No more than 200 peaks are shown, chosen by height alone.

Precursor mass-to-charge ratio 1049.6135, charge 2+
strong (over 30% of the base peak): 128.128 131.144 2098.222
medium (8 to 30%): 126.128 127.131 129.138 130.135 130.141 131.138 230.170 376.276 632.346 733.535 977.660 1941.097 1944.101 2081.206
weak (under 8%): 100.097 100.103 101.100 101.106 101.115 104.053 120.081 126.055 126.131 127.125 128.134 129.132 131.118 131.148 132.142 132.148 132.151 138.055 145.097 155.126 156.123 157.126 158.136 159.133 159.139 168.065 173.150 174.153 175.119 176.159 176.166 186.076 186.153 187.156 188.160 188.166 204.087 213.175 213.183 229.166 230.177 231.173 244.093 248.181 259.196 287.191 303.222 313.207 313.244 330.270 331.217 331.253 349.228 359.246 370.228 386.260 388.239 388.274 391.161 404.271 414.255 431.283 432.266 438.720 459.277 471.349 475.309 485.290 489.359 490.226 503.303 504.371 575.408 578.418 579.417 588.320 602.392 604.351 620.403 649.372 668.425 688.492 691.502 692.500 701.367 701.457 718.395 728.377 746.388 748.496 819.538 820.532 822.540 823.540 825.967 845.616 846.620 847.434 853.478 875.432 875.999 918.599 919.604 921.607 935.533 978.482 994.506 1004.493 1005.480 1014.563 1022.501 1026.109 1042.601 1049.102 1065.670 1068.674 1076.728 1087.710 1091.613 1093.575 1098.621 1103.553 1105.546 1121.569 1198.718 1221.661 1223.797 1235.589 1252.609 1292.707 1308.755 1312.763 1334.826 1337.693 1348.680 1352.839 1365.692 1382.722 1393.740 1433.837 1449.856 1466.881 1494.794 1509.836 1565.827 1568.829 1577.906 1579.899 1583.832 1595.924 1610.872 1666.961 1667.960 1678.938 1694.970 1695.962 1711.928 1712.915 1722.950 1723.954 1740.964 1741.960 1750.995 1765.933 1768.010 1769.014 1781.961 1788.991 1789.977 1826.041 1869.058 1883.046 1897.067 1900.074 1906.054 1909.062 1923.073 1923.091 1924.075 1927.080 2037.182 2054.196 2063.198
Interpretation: [TMT6plex]-TTAENEFVMLK[TMT6plex]K[TMT6plex] [very high]
Modifications: a TMT 6/10/11-plex tag on the N-terminus, a TMT 6/10/11-plex tag on K11 and a TMT 6/10/11-plex tag on K12
Formula: C86[13C]12H163N18[15N]3O26S
Error: +0.6 ppm
Share of listed intensity explained: 78%
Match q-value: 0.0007
Species: Homo sapiens
Precursor neutral mass: 2097.212 Da
Order not fixed by the main ion series: none
Ion assignments: y1 +K[TMT6plex] (376.276), y2 +K[TMT6plex] (733.535), y3 +L (846.620), y4 +M (977.660), y5 +V (1076.728), y6 +F (1223.797), y7 +E (1352.839), y8 +N (1466.881), y9 +E (1595.924), y10 +A (1666.961), y11 +T (1768.010), b1 +[TMT6plex]-T (331.217), b2 +T (432.266), b3 +A (503.303), b4 +E (632.346), b5 +N (746.388), b6 +E (875.432), b7 +F (1022.501), b8 +V (1121.569), b9 +M (1252.609), b10 +L (1365.692), b11 +K[TMT6plex] (1722.950), y1-NH3 (359.246), y7-H2O (1334.826), y8-NH3 (1449.856), y9-H2O (1577.906), y11-NH3 (1750.995), y11-NH3^2 (875.999), b2-H2O (414.255), b3-H2O (485.290), b5-H2O (728.377), b7-H2O (1004.493), b7-NH3 (1005.480), b8-H2O (1103.553), b9-NH3 (1235.589), a1 (303.222), a2 (404.271), a3 (475.309), a4 (604.351), a5 (718.395), a6 (847.434), a7 (994.506), a8 (1093.575), a10 (1337.693), p (2098.222), int(NEF) (391.161), int(MLK[TMT6plex]) (602.392), int(VMLK[TMT6plex]) (701.457), immonium M (104.053), immonium F (120.081), intact tag (230.170), tag reporter (126.128), tag reporter (126.131), tag reporter (127.125), tag reporter (127.131), tag reporter (128.128), tag reporter (128.134), tag reporter (129.132), tag reporter (129.138), tag reporter (130.135), tag reporter (130.141), tag reporter (131.138), tag reporter (131.144), tag reporter (131.148), tag reporter+i (132.142), tag reporter+i (132.148), intact tag+i (231.173), y10+i (1667.960), y11+i (1769.014)

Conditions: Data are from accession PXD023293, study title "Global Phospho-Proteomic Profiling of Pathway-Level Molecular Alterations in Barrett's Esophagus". Species of origin: Homo sapiens. Experimental condition: material: esophageal biopsy; multiplexed: Barrett's esophagus, paired adjacent normal and non-Barrett's control biopsies. Digested with trypsin. Instrument: Q Exactive HF-X. Fragment m/z values are singly charged equivalents where a charge could be assigned, and as recorded otherwise.